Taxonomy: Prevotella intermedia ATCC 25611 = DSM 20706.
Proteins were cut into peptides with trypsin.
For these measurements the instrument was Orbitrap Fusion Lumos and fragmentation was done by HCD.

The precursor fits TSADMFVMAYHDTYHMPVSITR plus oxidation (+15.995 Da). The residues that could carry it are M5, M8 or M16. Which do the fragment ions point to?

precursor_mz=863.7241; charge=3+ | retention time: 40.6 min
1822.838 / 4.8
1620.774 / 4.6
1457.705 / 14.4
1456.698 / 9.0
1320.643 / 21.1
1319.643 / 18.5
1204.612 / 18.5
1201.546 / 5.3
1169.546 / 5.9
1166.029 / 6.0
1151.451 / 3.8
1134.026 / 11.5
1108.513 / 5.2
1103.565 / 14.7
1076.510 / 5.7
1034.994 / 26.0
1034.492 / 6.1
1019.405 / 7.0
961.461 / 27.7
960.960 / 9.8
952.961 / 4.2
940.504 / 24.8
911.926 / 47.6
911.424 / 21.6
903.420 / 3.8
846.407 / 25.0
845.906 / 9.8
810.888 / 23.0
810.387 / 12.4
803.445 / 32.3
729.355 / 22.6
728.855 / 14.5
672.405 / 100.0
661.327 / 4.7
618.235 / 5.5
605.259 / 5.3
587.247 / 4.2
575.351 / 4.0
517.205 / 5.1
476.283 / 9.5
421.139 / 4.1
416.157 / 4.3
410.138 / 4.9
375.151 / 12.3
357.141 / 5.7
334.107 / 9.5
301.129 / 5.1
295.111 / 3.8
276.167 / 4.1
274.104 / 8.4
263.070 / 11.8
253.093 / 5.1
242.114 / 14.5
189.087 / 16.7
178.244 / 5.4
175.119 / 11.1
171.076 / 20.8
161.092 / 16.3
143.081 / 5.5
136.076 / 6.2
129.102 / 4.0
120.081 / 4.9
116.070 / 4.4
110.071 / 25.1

The signal assigned to y15 2+ at 911.424, y16 2+ at 960.960 and y17 2+ at 1034.492 is compatible with M5 and not with M8. The signal assigned to y7 at 803.445, y15 2+ at 911.424 and y8 at 940.504 is compatible with M5 and not with M16. With the modification at M5, the peptide reads TSADM[Oxidation]FVMAYHDTYHMPVSITR.

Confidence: near certain
Peak annotations: [(175.119, "y1"), (276.167, "y2"), (476.283, "y4"), (575.351, "y5"), (672.405, "y6"), (803.445, "y7"), (940.504, "y8"), (1103.565, "y9"), (1204.612, "y10"), (1319.643, "y11"), (1456.698, "y12"), (728.855, "y12 2+"), (810.387, "y13 2+"), (845.906, "y14 2+"), (911.424, "y15 2+"), (960.960, "y16 2+"), (1034.492, "y17 2+"), (189.087, "b2"), (375.151, "b4"), (171.076, "b2-H2O"), (242.114, "b3-H2O"), (357.141, "b4-H2O"), (605.259, "b6-CH4SO"), (161.092, "a2"), (253.093, "internal HD"), (263.070, "internal DM[Oxidation]"), (274.104, "internal SAD"), (295.111, "internal M[Oxidation]F"), (301.129, "internal YH"), (334.107, "internal ADM[Oxidation]"), (410.138, "internal DM[Oxidation]F"), (416.157, "internal YHD"), (421.139, "internal SADM[Oxidation]"), (517.205, "internal YHDT"), (110.071, "imm(H)"), (120.081, "imm(F)"), (136.076, "imm(Y)"), (729.355, "y12 2+ isotope"), (810.888, "y13 2+ isotope"), (1320.643, "y11 isotope"), (1457.705, "y12 isotope")]